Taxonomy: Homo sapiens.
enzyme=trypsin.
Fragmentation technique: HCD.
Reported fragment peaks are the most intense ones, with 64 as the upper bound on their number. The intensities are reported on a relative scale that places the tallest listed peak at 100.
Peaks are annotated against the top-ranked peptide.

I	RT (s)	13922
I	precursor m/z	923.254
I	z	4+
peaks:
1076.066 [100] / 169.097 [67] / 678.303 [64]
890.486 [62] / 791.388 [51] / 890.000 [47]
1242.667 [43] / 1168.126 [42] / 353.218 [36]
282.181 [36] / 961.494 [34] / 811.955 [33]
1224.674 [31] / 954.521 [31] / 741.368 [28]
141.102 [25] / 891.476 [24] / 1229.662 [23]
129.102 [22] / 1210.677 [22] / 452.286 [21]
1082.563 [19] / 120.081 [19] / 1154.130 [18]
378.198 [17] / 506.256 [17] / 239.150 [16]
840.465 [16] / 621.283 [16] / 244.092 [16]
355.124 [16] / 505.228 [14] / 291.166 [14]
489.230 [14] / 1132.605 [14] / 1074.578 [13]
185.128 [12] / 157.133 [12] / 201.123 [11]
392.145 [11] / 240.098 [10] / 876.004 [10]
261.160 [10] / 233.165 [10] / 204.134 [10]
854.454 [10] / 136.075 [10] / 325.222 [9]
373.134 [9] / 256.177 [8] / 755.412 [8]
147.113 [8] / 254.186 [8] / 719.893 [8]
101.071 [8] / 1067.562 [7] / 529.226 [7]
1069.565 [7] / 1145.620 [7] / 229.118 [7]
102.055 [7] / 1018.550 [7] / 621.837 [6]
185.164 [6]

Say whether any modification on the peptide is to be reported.
Yes, namely carbamidomethylation on C4.

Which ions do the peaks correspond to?
1076.07 → b19 2+
169.10 → int PA
678.30 → y7
791.39 → y8
890.00 → b16 2+
1242.67 → y13
1168.13 → b21 2+
353.22 → int ALPA
282.18 → int ALP
961.49 → y10
811.96 → b14 2+
1224.67 → b22 2+
954.52 → b17 2+
741.37 → b6
141.10 → int PA-CO
129.10 → y1-H2O
452.29 → int PAIAV
1082.56 → b9
120.08 → b2-NH3 2+
378.20 → y4
506.26 → y5
239.15 → b2-NH3
840.47 → b15 2+
621.28 → y6
244.09 → int QD
355.12 → int EQD-H2O
291.17 → y3
489.23 → y5-NH3
1132.61 → b20 2+
1074.58 → y11
185.13 → int AL
157.13 → int AL-CO
201.12 → int SL
204.13 → y2
854.45 → b7
373.13 → int EQD
256.18 → b2
755.41 → b13 2+
147.11 → y1
719.89 → b12 2+
101.07 → immonium Q
1145.62 → y12
229.12 → int ID
102.06 → immonium E
1018.55 → b18 2+
621.84 → y13 2+

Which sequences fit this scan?
1) VRPC(cam)IDLIDSLRALGVEQDLALPAIAVIGDQSSGK (firm, 99%)

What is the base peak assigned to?
The ion observed at m/z 1076.066 is b19 2+. It represents the first 19 residues (VRPCIDLIDSLRALGVEQD), charge 2+.